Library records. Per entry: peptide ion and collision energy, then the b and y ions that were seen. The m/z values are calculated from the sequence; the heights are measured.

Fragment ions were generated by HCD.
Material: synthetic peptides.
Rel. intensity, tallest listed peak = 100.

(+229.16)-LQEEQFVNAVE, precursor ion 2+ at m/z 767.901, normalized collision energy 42
148.060 10 y1
247.129 8 y2
343.254 21 b1
471.313 30 b2
600.355 43 b3
729.398 54 b4
857.457 100 b5
1004.525 36 b6
1103.593 5 b7
1217.636 4 b8

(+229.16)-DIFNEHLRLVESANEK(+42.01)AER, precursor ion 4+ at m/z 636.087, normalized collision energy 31
175.119 31 y1
304.162 13 y2
345.197 14 b1
375.199 100 y3
394.698 13 y6(2+)
458.281 24 b2
489.615 29 b10(3+)
493.251 13 b6(2+)
532.630 46 b11(3+)
545.304 71 y4
561.640 90 b12(3+)
585.319 14 b13(3+)
605.350 21 b3
623.334 31 b14(3+)
627.843 32 b8(2+)
674.347 51 y5
733.919 19 b10(2+)
778.923 17 y13(2+)
788.390 65 y6
798.441 56 b11(2+)
841.957 69 b12(2+)
848.435 37 b5
877.475 60 b13(2+)
934.497 43 b14(2+)
999.018 25 b15(2+)

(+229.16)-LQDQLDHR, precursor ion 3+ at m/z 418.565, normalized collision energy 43
156.593 7 y2(2+)
175.119 47 y1
214.106 2 y3(2+)
312.178 100 y2
343.254 57 b1
427.205 8 y3
471.313 24 b2
540.289 3 y4
586.340 27 b3
714.398 2 b4

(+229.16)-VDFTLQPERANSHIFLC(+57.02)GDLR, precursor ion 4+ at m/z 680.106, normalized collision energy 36
175.119 15 y1
288.203 100 y2
310.645 1 y5(2+)
329.239 5 b1
403.230 3 y3
444.266 18 b2
460.251 8 y4
575.635 18 b13(3+)
591.334 12 b3
613.330 7 b14(3+)
620.282 33 y5
662.353 4 b15(3+)
692.382 35 b4
693.883 2 b10(2+)
700.048 2 b16(3+)
733.366 41 y6
750.904 20 b11(2+)
794.420 86 b12(2+)
805.466 19 b5
810.741 5 b19(3+)
848.435 4 b20(3+)
862.950 62 b13(2+)
880.435 84 y7
892.947 17 y15(2+)
919.492 6 b14(2+)
933.524 12 b6
956.976 4 y16(2+)
993.026 3 b15(2+)
993.519 20 y8
1013.518 2 y17(2+)
1064.042 1 y18(2+)
1159.620 1 b8
1195.089 1 y20(2+)
1587.833 1 b12

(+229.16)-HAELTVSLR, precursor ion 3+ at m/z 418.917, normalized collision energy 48
175.119 45 y1
184.118 23 b1(2+)
219.637 4 b2(2+)
284.158 6 b3(2+)
288.203 5 y2
367.229 100 b1
375.235 20 y3
438.266 35 b2
474.303 11 y4
567.309 21 b3
575.351 10 y5
688.435 2 y6

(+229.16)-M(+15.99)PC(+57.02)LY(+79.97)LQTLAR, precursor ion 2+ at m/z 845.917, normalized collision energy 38
175.119 82 y1
246.156 28 y2
359.240 19 y3
377.206 81 b1
460.288 22 y4
588.346 10 y5
609.291 5 y9(2+)
657.817 20 y10(2+)
701.430 13 y6
747.373 14 b4
944.460 13 y7
990.403 7 b5
1057.544 15 y8
1103.487 4 b6
1314.628 100 y10
1516.714 4 b10

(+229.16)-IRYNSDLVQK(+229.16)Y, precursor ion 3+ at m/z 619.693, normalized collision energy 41
182.081 2 y1
250.181 5 b2(2+)
343.254 5 b1
388.734 2 b4(2+)
432.250 2 b5(2+)
489.764 100 b6(2+)
499.355 2 b2
539.339 19 y2
546.306 11 b7(2+)
595.840 5 b8(2+)
659.869 3 b9(2+)
667.398 16 y3
766.466 7 y4
776.462 1 b4
879.550 5 y5
978.521 22 b6
1091.605 5 b7
1190.673 3 b8
1318.732 2 b9